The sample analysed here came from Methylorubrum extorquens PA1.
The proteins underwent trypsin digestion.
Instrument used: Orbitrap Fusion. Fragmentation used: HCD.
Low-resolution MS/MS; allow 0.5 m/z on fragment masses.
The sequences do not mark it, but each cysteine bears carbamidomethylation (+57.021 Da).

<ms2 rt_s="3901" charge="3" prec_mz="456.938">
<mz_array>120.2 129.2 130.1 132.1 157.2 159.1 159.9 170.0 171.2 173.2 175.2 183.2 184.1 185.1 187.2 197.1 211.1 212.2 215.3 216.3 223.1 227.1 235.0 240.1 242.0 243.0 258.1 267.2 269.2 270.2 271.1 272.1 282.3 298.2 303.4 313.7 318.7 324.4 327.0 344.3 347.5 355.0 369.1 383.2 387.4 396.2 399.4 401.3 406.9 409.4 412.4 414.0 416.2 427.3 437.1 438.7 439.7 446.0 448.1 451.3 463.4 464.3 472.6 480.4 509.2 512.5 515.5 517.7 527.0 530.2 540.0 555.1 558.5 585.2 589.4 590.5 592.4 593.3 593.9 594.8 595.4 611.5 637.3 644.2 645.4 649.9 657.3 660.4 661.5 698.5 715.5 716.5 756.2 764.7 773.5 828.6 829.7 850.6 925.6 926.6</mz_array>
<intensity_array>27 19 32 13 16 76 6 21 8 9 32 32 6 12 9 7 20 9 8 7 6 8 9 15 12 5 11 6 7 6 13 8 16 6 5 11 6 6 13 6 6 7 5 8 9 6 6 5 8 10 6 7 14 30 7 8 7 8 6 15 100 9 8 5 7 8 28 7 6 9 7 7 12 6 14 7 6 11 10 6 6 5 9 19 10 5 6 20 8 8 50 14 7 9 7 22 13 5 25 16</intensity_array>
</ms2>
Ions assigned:
m/z 175.2: y1 +R
m/z 515.5: y4 +VLK
m/z 715.5: y6 +AE
m/z 828.6: y7 +L
m/z 925.6: y8 +P
m/z 463.4: y8++
m/z 157.2: y1-H2O
m/z 399.4: y3-NH3
m/z 416.2: y3 or a4
m/z 451.3: p-H2O+++
m/z 159.1: immonium W
m/z 716.5: y6 13C
m/z 829.7: y7 13C
m/z 926.6: y8 13C
ID: WTGVPLAEVLKR - 99%
Modifications: none | Chemical formula: C64H105N17O16 | Theoretical neutral mass: 1367.7925 Da | Bonds covered: 5 of 11 | Observed mass: 1367.792 Da | Order taken from the database: W1-V4, A7-E8, V9-K11